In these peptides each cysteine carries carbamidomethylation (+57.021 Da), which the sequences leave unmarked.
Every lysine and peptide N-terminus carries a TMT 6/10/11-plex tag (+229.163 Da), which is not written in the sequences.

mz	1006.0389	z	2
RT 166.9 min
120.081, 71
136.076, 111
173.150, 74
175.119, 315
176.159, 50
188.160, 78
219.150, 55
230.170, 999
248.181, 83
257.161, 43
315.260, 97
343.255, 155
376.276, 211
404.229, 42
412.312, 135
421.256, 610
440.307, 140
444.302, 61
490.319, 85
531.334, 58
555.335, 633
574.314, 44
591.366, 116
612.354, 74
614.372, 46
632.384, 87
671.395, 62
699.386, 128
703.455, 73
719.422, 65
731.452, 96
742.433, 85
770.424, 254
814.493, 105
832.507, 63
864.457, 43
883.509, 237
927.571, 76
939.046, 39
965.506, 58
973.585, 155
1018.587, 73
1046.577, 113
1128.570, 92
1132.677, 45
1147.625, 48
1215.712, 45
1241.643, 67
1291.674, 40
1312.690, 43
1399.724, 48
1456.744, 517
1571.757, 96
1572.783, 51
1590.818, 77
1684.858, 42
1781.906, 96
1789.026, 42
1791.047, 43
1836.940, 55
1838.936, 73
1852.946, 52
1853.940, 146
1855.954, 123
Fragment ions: 175.12 y1+ +R, 421.26 y3+ +FV, 864.46 y8+, 965.51 y9+ +T, 1128.57 y10+ +Y, 1241.64 y11+ +L, 1312.69 y12+ +A, 1399.72 y13+ +S, 1456.74 y14+ +G, 1571.76 y15+ +D, 1684.86 y16+ +L, 440.31 b2+ +PL, 555.34 b3+ +D, 612.35 b4+ +G, 699.39 b5+ +S, 770.42 b6+ +A, 883.51 b7+ +L, 1046.58 b8+ +Y, 1147.63 b9+ +T, 1291.67 b11+ +GS, 1590.82 b14+ +ALD, 257.16 y2-NH3+, 404.23 y3-NH3+, 412.31 a2+, 671.40 a5+, 742.43 a6+, 120.08 Imm-F, 136.08 Imm-Y, 230.17 whole tag
Proposed peptides:
1) PLDGSALYTGSALDFVR, probability 99%
Modifications: only the fixed ones
Molecular formula: C88[13C]4H144N21[15N]O28
Monoisotopic mass: 2010.0625 Da
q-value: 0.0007
Taxon: Homo sapiens
Observed mass: 2010.063 Da
Stretches of unproven order: G10-S11, A12-D14, F15-V16

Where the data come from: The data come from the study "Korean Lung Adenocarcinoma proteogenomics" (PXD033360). Sampled organism(s): Homo sapiens. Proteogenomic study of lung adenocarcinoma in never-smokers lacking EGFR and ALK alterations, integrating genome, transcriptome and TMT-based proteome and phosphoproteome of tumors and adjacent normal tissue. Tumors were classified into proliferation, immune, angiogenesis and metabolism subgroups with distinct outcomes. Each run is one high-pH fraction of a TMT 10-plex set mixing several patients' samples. Digestion was done with trypsin. Acquisition details: instrument Q Exactive, fragmentation HCD.